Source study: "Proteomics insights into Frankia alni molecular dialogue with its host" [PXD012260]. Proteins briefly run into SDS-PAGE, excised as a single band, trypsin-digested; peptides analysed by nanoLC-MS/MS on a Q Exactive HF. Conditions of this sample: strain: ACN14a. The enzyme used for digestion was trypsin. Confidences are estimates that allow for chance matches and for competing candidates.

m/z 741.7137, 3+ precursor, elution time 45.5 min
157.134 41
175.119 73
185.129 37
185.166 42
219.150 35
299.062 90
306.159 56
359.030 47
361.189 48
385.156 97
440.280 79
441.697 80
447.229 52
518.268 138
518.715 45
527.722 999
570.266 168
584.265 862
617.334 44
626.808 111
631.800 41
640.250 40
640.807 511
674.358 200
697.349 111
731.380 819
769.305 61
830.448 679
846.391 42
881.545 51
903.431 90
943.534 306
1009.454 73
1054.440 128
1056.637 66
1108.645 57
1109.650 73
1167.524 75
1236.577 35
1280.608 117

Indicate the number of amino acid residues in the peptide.
The peptide is 21 residues long.

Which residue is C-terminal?
R, that is, arginine.

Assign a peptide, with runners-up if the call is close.
AC[+57.0215]RDHEIGDLLIVGGVAANSR [very strong, 99%]

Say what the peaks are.
175.119 -> y1+ | 447.229 -> y4+ | 518.268 -> y5+ | 617.334 -> y6+ | 674.358 -> y7+ | 731.380 -> y8+ | 830.448 -> y9+ | 943.534 -> y10+ | 769.305 -> b6+ | 385.156 -> b6++ | 441.697 -> b7++ | 1054.440 -> b9+ | 527.722 -> b9++ | 1167.524 -> b10+ | 584.265 -> b10++ | 1280.608 -> b11+ | 640.807 -> b11++ | 697.349 -> b12++ | 518.715 -> b9-H2O++ | 631.800 -> b11-H2O++

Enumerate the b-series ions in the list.
b6, b7, b9, b10, b11 and b12.

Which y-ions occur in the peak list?
y1, y4, y5, y6, y7, y8, y9 and y10.